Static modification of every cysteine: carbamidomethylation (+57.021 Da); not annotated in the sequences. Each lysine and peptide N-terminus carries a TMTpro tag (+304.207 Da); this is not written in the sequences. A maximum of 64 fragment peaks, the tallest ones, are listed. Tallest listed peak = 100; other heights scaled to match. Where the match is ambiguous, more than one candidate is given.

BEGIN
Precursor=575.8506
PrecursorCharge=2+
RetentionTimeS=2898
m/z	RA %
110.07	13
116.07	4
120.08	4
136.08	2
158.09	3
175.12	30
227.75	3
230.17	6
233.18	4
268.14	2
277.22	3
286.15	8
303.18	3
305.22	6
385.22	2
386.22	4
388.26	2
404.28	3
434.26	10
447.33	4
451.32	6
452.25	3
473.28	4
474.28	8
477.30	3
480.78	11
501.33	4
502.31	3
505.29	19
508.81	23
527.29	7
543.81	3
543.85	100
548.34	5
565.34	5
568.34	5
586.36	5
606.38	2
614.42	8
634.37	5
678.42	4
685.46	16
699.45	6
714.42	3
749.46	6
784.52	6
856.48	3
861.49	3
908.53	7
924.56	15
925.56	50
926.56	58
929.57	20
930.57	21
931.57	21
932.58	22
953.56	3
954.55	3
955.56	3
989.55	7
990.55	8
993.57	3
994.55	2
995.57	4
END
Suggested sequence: M[Oxidation]LLAVQR [90%]
PTMs: oxidation on M1
Calculated monoisotopic mass: 1149.6865 Da
Error: +0.2 ppm
Share of listed intensity explained: 35%
Bond coverage: 6 of 6
Protein's organism: Homo sapiens
Precursor neutral mass: 1149.687 Da
Residues whose order the peaks leave open: none
Peak annotations: [(158.09, "y1-NH3"), (175.12, "y1"), (286.15, "y2-NH3"), (303.18, "y2"), (305.22, "intact tag"), (385.22, "y3-NH3"), (452.25, "b1"), (473.28, "y4"), (501.33, "b2-CH4SO"), (543.85, "p-CH4SO++"), (565.34, "b2"), (586.36, "y5"), (614.42, "b3-CH4SO"), (678.42, "b3"), (685.46, "b4-CH4SO"), (699.45, "y6"), (749.46, "b4"), (784.52, "b5-CH4SO")]

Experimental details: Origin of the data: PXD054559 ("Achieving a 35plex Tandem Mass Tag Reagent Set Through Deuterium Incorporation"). The sample is from Homo sapiens. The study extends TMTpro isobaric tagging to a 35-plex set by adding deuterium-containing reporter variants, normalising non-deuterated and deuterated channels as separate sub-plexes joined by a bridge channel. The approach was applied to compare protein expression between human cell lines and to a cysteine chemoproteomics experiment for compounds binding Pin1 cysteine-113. Experimental condition: material: cells. The digestion used trypsin. Fragmentation technique: HCD.